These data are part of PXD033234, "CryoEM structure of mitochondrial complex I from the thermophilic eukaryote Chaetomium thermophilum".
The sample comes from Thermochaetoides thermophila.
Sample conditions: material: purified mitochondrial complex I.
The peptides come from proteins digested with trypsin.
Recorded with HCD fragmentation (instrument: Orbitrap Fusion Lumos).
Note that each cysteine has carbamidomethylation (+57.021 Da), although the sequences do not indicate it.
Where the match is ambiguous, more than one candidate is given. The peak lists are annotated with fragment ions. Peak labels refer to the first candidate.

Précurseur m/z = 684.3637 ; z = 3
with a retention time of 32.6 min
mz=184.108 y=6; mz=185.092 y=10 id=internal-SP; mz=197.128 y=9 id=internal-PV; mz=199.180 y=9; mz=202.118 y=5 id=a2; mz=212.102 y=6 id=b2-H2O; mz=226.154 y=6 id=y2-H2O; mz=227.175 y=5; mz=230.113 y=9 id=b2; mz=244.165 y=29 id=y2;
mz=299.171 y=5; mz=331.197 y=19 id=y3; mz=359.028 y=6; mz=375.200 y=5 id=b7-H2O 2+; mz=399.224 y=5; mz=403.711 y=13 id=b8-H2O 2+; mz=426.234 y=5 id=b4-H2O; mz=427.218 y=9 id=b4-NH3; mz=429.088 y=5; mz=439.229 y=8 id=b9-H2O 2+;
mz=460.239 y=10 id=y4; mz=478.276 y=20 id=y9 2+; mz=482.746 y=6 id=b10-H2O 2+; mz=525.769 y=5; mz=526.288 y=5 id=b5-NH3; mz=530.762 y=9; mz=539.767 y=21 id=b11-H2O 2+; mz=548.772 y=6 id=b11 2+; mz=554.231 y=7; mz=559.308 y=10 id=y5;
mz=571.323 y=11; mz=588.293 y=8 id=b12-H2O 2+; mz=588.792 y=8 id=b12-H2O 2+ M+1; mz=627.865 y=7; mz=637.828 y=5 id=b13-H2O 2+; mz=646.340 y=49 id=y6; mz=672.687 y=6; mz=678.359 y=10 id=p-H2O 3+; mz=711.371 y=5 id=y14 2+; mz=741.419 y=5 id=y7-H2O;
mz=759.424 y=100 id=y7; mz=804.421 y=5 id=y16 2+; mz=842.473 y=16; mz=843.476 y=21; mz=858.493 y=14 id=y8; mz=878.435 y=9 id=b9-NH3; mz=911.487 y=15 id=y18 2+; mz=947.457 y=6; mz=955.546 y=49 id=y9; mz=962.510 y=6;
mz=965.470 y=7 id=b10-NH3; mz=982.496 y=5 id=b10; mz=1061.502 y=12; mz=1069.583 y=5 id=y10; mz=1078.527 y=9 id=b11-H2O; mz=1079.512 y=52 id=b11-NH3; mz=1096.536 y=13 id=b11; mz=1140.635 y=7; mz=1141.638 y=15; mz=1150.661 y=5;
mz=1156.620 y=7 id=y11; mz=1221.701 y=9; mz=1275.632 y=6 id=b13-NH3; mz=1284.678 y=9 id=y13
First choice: QTTLVSHGASNPVISVESPK (99%)
Mods: none
Monoisotopic mass: 2050.0695 Da
Explained intensity: 77%
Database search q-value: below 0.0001
Source protein: FCP1 homology domain-containing protein (CTHT_0056880, G0SCE0)
Position in protein: 198-217
Residues whose order the peaks leave open: Q1-T2, T3-L4, V5-S6, G8-A9, P19-K20